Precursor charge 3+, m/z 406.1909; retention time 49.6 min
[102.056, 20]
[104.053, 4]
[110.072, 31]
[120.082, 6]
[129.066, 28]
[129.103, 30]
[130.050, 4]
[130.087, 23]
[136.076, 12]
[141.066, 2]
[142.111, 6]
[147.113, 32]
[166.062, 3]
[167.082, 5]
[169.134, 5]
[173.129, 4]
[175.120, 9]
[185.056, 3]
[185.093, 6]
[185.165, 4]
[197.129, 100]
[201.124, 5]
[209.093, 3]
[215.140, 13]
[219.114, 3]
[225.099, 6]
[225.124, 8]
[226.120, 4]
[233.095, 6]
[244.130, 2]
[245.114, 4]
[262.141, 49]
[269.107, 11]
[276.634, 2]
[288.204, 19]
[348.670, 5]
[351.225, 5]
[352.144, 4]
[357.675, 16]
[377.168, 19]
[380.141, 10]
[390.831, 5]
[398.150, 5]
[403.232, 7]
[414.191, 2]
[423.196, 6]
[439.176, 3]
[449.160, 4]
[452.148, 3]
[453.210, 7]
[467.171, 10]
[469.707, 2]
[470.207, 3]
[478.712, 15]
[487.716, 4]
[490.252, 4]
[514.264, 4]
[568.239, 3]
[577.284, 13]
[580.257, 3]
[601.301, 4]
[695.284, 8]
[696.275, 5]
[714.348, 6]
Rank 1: EIEMHSIN(deam)DK, probability 99%
Mods: deamidation on N8 | Monoisotopic mass: 1215.5442 Da | Explained intensity: 54% | Source protein: 3-ketodihydrosphingosine reductase (KDSR, Q06136) | Location: 75-84 | Organism: Homo sapiens | Precursor neutral mass: 1215.551 Da | Order taken from the database: E1-I2
Marked peaks: 102.06: a1 | 104.05: imm M | 110.07: imm H | 129.10: y1-18 | 130.09: y1-17 | 147.11: y1 | 173.13: internal SI-28 | 201.12: internal SI | 215.14: a2 | 225.10: internal HS | 225.12: b2-18 | 244.13: y2-18 | 245.11: y2-17 | 262.14: y2 | 269.11: internal MH | 348.67: y6-18(2+) | 357.68: y6(2+) | 377.17: y3 | 380.14: internal EMH-18 | 398.15: internal EMH | 414.19: y7-18(2+) | 423.20: y7(2+) | 453.21: internal HSIN(deam) | 478.71: y8-18(2+) | 487.72: y8(2+) | 490.25: y4 | 577.28: y5 | 714.35: y6

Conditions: Material from Homo sapiens was analysed. Conditions of this sample: method: Q Exactive, LC-MS/MS. Proteins were digested with trypsin. Fragmentation was done with HCD.